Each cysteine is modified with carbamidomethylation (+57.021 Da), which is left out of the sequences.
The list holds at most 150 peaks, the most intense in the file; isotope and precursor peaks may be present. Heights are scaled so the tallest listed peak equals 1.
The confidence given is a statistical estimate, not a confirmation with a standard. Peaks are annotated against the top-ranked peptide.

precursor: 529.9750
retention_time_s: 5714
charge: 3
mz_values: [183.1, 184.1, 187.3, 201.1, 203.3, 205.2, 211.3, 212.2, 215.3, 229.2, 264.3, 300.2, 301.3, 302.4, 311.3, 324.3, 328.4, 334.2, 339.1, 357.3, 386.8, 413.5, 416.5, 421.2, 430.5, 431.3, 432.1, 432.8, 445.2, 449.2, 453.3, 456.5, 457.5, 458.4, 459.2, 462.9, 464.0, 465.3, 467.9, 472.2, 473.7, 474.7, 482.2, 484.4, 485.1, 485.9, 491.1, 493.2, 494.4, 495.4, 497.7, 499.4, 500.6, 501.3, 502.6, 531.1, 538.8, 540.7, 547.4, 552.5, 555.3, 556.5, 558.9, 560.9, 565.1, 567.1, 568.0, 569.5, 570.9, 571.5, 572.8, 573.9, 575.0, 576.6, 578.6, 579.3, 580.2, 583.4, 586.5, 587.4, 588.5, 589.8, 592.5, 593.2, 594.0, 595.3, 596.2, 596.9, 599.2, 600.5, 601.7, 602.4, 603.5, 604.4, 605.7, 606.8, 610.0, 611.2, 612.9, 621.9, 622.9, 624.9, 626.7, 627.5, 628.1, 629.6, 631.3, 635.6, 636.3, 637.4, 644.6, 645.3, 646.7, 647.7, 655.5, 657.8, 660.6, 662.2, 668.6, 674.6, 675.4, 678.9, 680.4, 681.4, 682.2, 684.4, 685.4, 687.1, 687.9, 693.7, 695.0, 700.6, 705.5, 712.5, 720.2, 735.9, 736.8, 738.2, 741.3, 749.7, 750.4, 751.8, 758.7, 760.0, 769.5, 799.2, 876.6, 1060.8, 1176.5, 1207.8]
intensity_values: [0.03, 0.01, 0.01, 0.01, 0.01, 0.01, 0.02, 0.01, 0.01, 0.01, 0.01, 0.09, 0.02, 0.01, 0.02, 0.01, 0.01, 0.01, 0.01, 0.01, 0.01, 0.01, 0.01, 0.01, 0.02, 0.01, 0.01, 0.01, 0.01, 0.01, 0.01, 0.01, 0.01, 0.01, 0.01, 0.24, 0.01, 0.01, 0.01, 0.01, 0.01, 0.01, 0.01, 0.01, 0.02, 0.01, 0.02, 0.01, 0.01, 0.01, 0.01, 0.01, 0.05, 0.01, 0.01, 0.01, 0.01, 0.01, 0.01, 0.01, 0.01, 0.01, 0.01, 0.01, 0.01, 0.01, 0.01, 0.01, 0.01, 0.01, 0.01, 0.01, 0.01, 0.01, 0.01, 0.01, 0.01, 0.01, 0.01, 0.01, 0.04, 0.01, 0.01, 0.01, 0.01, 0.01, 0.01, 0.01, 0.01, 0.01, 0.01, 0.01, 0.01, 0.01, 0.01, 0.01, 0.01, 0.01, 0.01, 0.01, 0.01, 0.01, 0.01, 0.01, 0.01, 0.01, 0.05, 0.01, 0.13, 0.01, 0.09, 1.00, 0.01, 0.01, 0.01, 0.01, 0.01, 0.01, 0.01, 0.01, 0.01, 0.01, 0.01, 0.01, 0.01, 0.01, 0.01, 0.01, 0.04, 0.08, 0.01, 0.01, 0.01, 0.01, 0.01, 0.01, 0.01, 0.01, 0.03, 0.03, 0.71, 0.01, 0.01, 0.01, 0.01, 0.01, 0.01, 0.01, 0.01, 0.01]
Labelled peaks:
* 300.2 = y3+
* 588.5 = b10++
* 645.3 = b11++
* 693.7 = b12++
* 462.9 = b12+++
* 750.4 = b13++
* 500.6 = b13+++
* 211.3 = b2-H2O+
* 636.3 = b11-NH3++ or b11-H2O++
Proposed sequence: DIKYAERISVLPLA, probability 90%
PTMs: none; Calculated monoisotopic mass: 1586.9032 Da; Precursor error: -0.0 ppm; Explained intensity: 72%; Cleavages seen: 4 of 13; From protein: Cell division cycle protein 48 (cdc48, Q9P3A7); Location: 127-140; Organism: Schizosaccharomyces pombe

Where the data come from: Organism(s): Schizosaccharomyces pombe OY26. Recorded for this sample: strain: oy26; material: whole cell lysate; extract: in-gel digest with AspN. The proteins underwent Asp-N digestion. How were the spectra acquired? On LTQ Orbitrap Elite, using CID. Low-resolution MS/MS; allow 0.5 m/z on fragment masses.